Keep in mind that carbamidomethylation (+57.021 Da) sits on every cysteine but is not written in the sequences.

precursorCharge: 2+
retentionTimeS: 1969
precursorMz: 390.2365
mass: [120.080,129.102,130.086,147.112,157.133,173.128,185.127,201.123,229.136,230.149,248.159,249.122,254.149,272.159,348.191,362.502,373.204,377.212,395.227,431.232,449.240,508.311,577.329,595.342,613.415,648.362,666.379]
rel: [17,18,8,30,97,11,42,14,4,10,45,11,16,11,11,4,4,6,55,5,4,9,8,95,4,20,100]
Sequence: LASIFTK
Assignment confidence: 0.99
Modifications: none | Formula: C37H62N8O10 | Calculated monoisotopic mass: 778.4589 Da | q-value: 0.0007 | Organism: Caenorhabditis elegans | Measured neutral mass: 778.458 Da | Order taken from the database: none
Annotated peaks: 120.080 [immonium F] | 129.102 [y1-H2O+] | 130.086 [y1-NH3+] | 147.112 [y1+] | 157.133 [a2+] | 173.128 [SI-CO internal] | 185.127 [b2+] | 201.123 [SI internal] | 230.149 [y2-H2O+] | 248.159 [y2+] | 249.122 [FT internal] | 254.149 [b3-H2O+] | 272.159 [b3+] | 348.191 [SIF internal] | 395.227 [y3+] | 449.240 [SIFT internal] | 508.311 [y4+] | 577.329 [y5-H2O+] | 595.342 [y5+] | 648.362 [y6-H2O+] | 666.379 [y6+]

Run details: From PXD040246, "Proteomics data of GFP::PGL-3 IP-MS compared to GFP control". The sample was taken from Caenorhabditis elegans. Conditions of this sample: material: embryos; treatment: heat stress (26 °C); extract: GFP-Trap immunoprecipitation. Protease for the digest: trypsin. For these measurements the instrument was Orbitrap Exploris 480 and fragmentation was done by HCD.